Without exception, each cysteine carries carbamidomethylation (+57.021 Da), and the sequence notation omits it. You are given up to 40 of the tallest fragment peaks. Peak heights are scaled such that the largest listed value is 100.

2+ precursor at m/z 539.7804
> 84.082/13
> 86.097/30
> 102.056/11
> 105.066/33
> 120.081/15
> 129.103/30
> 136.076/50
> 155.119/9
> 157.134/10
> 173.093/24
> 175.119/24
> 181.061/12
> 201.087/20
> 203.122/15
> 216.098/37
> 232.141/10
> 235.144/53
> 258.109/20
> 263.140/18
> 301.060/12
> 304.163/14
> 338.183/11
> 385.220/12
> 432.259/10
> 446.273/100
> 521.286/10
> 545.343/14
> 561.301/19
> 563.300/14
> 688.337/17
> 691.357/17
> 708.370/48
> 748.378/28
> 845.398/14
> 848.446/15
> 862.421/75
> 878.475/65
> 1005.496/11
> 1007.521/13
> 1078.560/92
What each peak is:
y1 175.119
y2 304.163
y4 561.301
y5 708.370
y7 878.475
y8 1007.521
b2 201.087
b3 258.109
a2 173.093
p 1078.560
immonium K-NH3 84.082
immonium L/I 86.097
immonium E 102.056
immonium F 120.081
Best match: AEGLFKEER (confident)
Monoisotopic mass: 1077.5455 Da
Precursor mass error: +0.7 ppm
Intensity explained: 39%
Backbone bonds with an ion: 7 of 8
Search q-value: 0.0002
Neutral mass: 1077.546 Da
Residues whose order the peaks leave open: K6-E7

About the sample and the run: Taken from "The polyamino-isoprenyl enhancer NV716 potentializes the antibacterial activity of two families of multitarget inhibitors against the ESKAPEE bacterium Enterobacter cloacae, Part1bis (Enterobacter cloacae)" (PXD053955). Organism of origin: Enterobacter cloacae. The sample: strain: ATCC 23355; material: cell lysate; extract: streptavidin enrichment of click-labelled proteins. Proteins were digested with trypsin. The peptides were measured on Q Exactive Plus. The software merged each recognised isotope cluster into one peak at charge 1.